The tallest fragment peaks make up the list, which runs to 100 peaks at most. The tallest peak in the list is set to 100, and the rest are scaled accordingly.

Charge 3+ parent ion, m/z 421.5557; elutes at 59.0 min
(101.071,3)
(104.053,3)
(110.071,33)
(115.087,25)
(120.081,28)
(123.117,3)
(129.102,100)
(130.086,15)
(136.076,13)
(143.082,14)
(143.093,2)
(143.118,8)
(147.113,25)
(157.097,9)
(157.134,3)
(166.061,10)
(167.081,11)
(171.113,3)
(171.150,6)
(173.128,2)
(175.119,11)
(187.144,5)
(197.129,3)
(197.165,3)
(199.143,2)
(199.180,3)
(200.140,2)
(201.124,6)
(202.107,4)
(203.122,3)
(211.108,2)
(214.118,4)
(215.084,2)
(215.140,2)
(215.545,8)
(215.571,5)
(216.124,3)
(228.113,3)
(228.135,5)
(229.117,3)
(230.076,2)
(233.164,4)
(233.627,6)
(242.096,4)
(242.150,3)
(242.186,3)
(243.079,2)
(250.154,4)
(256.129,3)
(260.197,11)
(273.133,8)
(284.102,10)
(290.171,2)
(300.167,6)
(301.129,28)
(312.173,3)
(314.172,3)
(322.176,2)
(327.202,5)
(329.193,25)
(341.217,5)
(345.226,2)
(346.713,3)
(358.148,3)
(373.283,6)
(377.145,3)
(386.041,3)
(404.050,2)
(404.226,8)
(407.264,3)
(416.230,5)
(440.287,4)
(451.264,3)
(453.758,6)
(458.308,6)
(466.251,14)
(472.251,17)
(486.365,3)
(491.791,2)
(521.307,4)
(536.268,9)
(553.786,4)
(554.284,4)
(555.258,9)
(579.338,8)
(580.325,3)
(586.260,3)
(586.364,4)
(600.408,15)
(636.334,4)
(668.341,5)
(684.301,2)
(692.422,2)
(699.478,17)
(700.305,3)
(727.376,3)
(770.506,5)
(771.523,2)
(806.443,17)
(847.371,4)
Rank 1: GVYHGIDNFLK (confidence 0.99)
Mods: none
Elemental formula: C59H87N15O16
Calculated monoisotopic mass: 1261.6455 Da
Precursor mass error: -0.2 ppm
Share of listed intensity explained: 40%
Fragment assignments:
  147.113 y1
  260.197 y2
  407.264 y3
  521.307 y4
  636.334 y5
  806.443 y7
  472.251 y8^2+
  553.786 y9^2+
  157.097 b2
  229.117 b4^2+
  130.086 y1-NH3
  242.186 y2-H2O
  129.102 a2
  358.148 int. YHG
  377.145 int. DNF
  110.071 immonium H
  120.081 immonium F
  136.076 immonium Y
  554.284 y9^2+ isotope

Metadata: Digestion protease: trypsin. Spectra from Q Exactive HF-X, fragmentation method HCD.